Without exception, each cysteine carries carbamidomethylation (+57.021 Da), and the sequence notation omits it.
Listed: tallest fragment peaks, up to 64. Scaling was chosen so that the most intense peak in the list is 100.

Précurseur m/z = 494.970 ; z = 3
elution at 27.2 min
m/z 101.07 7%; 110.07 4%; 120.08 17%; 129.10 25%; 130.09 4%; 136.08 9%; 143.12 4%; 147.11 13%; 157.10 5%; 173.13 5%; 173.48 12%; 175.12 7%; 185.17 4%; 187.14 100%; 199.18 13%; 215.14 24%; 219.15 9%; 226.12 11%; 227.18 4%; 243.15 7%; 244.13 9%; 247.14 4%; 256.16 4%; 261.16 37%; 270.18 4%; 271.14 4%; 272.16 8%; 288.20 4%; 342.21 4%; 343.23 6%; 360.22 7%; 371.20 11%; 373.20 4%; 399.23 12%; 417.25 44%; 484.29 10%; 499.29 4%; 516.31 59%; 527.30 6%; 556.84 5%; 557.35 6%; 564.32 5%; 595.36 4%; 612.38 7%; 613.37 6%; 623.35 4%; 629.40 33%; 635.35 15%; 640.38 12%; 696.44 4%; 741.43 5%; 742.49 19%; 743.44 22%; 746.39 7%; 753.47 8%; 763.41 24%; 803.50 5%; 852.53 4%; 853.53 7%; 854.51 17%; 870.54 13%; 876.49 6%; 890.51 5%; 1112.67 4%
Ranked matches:
1) TLGVK[+114.0429]QLIVGVNK (99%)
Elemental formula: C66H119N19O19
Theoretical neutral mass: 1481.8930 Da
Intensity explained: 68%
Backbone bonds with an ion: 11 of 12
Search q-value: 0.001
Measured neutral mass: 1481.888 Da
Specificity: one end was not made by the enzyme
Identified fragments:
- Imm-Q, 101.07
- y1-H2O, 129.10
- y1-NH3, 130.09
- y1, 147.11
- internal-GV, 157.10
- a2, 187.14
- internal-LI-CO, 199.18
- b2, 215.14
- internal-LI, 227.18
- y2-H2O, 243.15
- y2-NH3, 244.13
- internal-VGV, 256.16
- y2, 261.16
- internal-LGV, 270.18
- internal-GVN, 271.14
- b3, 272.16
- y3-H2O, 342.21
- y3, 360.22
- y4-H2O, 399.23
- y4, 417.25
- internal-K[+114.0429]QL, 484.29
- y5-NH3, 499.29
- y5, 516.31
- internal-GVK[+114.0429]Q, 527.30
- y9++, 556.84
- y9++ isotope, 557.35
- b5-H2O, 595.36
- y6, 629.40
- b6, 741.43
- y7, 742.49
- b7, 854.51
- y8, 870.54
- y9, 1112.67

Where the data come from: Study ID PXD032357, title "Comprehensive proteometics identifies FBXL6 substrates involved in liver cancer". Source species: Mus musculus. The sample: material: liver tissue; health: normal tissue. enzyme=trypsin. Fragmentation by HCD; spectra measured on Orbitrap Fusion.